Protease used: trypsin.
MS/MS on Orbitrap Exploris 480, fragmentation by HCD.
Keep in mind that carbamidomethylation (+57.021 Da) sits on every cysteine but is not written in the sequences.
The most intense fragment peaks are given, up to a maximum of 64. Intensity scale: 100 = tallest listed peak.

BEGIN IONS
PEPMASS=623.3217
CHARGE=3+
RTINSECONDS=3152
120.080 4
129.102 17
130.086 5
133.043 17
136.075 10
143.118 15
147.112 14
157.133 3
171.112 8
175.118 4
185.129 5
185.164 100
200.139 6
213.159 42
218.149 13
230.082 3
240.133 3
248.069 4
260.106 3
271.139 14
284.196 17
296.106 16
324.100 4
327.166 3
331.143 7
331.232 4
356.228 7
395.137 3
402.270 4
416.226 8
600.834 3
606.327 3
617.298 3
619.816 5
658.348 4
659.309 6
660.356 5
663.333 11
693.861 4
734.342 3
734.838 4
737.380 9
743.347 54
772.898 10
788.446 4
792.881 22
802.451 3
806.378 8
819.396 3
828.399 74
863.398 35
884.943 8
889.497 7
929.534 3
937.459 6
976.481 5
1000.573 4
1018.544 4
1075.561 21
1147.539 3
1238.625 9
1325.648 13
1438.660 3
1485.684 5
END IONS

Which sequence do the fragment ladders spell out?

In neutral form, the 3+ precursor at m/z 623.3217 has a mass of 1866.943 Da.

From the C-terminus, the y series, with water plus one proton (19.018) as its origin:
y1 147.112: +128.094 = K
y2 218.149: +71.037 = A
y3 331.232: +113.083 = L/I
y4 402.270: +71.038 = A
y6 660.356: +258.086 = a mass that would fit E + E
y7 788.446: +128.090 = K
y8 889.497: +101.051 = T
y9 1018.544: +129.047 = E
y10 1075.561: +57.017 = G
y11 1238.625: +163.064 = Y
y12 1325.648: +87.023 = S
y13 1485.684: +160.036 = C(+57.02)
Subtracting the last y ion from MH+: 382.27 = residues left unassigned

b ladder, read from the N-terminal end, beginning with a proton (1.007):
b2 213.159: +212.152 = a gap, perhaps L/I + V
b3 284.196: +71.037 = A

From b 284.196, y 1485.684 and the neutral mass: 99.08 = V

These steps get as far as <212.152>AVCSYGETK<258.086>ALAK, leaving the gaps open. Each L may be isoleucine.

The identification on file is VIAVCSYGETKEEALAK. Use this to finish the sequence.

The gap of 212.152 is VI, calculated 212.152.
The gap of 258.086 is EE, calculated 258.085.
Whole peptide: calculated 1866.940 Da, measured 1866.943.

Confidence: secure, 99%
Fragment assignments: {"147.112": "y1+", "218.149": "y2+", "331.232": "y3+", "402.270": "y4+", "660.356": "y6+", "788.446": "y7+", "889.497": "y8+", "1018.544": "y9+", "1075.561": "y10+", "1238.625": "y11+", "619.816": "y11++", "1325.648": "y12+", "663.333": "y12++", "1485.684": "y13+", "743.347": "y13++", "792.881": "y14++", "828.399": "y15++", "884.943": "y16++", "213.159": "b2+", "284.196": "b3+", "129.102": "y1-H2O+", "130.086": "y1-NH3+", "200.139": "y2-H2O+", "734.342": "y13-H2O++", "734.838": "y13-NH3++", "819.396": "y15-H2O++", "185.164": "a2+", "143.118": "int. AV-CO", "157.133": "int. IA-CO", "171.112": "int. AV", "185.129": "int. IA", "248.069": "int. CS", "260.106": "int. VC", "331.143": "int. AVC", "133.043": "immonium C(cam)", "136.075": "immonium Y"}
Looks chimeric with: VGNIGFNEPGSR/2 at m/z 623.81, with y1+ 175.118, b3+ 271.139, y4+ 416.226, y6+ 659.309, y7+ 806.378, y8+ 863.398, y9+ 976.481, y11+ 1147.539